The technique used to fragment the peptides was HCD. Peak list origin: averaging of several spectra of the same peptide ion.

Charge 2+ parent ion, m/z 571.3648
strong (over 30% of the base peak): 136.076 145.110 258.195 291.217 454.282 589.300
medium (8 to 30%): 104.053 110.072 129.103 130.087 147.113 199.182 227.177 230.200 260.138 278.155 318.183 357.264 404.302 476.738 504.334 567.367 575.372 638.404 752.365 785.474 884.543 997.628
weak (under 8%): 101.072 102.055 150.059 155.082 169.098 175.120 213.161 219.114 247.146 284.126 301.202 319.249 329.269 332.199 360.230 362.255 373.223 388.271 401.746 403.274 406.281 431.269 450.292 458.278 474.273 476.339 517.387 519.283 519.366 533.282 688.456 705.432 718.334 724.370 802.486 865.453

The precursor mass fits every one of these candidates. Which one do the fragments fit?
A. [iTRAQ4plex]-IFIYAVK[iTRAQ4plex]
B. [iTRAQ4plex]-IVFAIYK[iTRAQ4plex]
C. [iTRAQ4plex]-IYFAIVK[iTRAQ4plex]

Final answer: B, [iTRAQ4plex]-IVFAIYK[iTRAQ4plex]. Tally of matched b and y ions: 3 for A, 11 for B and 3 for C.

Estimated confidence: very strong, 99%
Assigned peaks: y1 (291.217); y2 (454.282); y3 (567.367); y4 (638.404); y5 (785.474); y6 (884.543); b1 (258.195); b2 (357.264); b3 (504.334); b4 (575.372); b5 (688.456); a1 (230.200); a2 (329.269); a3 (476.339); FA internal (219.114); VF internal (247.146); VFA internal (318.183); FAI internal (332.199); VFAI internal (431.269); imm(Y) (136.076); intact tag (145.110)